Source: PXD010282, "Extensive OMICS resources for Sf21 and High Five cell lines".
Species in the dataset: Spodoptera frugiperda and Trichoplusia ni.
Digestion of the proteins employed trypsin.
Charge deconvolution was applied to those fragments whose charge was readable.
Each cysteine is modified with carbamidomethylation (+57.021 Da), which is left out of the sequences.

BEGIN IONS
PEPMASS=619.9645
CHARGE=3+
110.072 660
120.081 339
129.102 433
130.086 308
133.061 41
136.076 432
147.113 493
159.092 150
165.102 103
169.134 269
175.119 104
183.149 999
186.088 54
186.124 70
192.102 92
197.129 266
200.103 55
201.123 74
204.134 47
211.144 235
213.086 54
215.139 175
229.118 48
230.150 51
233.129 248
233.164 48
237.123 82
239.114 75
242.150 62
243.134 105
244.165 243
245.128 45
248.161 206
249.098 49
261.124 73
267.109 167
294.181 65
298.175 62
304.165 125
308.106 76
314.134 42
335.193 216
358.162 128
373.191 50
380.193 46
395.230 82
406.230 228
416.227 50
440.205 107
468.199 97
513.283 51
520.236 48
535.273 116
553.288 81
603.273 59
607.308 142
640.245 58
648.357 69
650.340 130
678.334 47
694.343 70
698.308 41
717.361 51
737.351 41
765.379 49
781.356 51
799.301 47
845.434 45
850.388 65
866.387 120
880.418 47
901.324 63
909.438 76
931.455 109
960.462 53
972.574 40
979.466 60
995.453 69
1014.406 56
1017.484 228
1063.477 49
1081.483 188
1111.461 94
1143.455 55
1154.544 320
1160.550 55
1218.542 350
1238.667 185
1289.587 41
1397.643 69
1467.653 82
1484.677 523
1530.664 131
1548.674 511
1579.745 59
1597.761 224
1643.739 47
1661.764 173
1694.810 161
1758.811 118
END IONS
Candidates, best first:
#1 VPISGWHGDNM(+15.99)LEASTK, 0.99
Molecular formula: C80H124N22O27S
Calculated monoisotopic mass: 1856.8727 Da
Precursor error: -0.6 ppm
Bond coverage: 12 of 16
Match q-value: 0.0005
Measured neutral mass: 1856.872 Da
Peptide ends: one end was not made by the enzyme
Residues whose order the peaks leave open: S4-W6, G8-D9, N10-M11
Marked peaks: H immonium (110.072), y1-18 (129.102), y1-17 (130.086), y1 (147.113), a2 (169.134), b2 (197.129), y2-18 (230.150), y2 (248.161), int PIS (298.175), y3 (335.193), y4 (406.230), int SGWH (468.199), y5 (535.273), y6 (648.357), int PISGWH (678.334), y8-64 (845.434), y8 (909.438), y9-64 (960.462), y10-64 (1017.484), y10 (1081.483), y11-64 (1154.544), y11 (1218.542), y13-64 (1397.643), y14-64 (1484.677), y14-18 (1530.664), y14 (1548.674), y15-64 (1597.761), y15-18 (1643.739), y15 (1661.764), y16-64 (1694.810), y16 (1758.811)